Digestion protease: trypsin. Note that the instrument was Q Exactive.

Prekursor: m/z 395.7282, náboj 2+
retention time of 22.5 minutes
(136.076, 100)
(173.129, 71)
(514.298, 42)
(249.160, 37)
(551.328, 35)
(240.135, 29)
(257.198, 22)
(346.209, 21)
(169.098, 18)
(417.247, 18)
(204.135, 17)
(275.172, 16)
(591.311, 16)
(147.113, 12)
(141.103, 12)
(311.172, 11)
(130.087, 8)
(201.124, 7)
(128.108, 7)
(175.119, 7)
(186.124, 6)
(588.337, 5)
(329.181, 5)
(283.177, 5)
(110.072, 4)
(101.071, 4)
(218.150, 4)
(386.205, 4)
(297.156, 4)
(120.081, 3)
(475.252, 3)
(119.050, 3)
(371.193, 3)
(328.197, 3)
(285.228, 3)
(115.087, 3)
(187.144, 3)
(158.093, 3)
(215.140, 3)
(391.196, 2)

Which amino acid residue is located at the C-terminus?
It is lysine (K).

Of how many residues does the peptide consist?
Its length is 8 residues.

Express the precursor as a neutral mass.
Result 789.442 Da; calc: (m/z − 1.00728) × 2.

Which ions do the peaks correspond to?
{"147.113": "y1", "204.135": "y2", "275.172": "y3", "346.209": "y4", "417.247": "y5", "514.298": "y6", "130.087": "y1-NH3", "186.124": "y2-H2O", "328.197": "y4-H2O", "329.181": "y4-NH3", "249.160": "a2", "141.103": "int. PA-CO", "169.098": "int. PA", "240.135": "int. PAA", "311.172": "int. PAAA", "136.076": "immonium Y"}

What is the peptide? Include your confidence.
YLPAAAGK
P(correct): 99%

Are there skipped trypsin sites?
Missed sites: 0.

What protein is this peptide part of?
RNA-binding protein KhpB N-terminal domain-containing protein (HMPREF9195_00322, A0AA87TH49, Treponema medium), residues 314 to 321.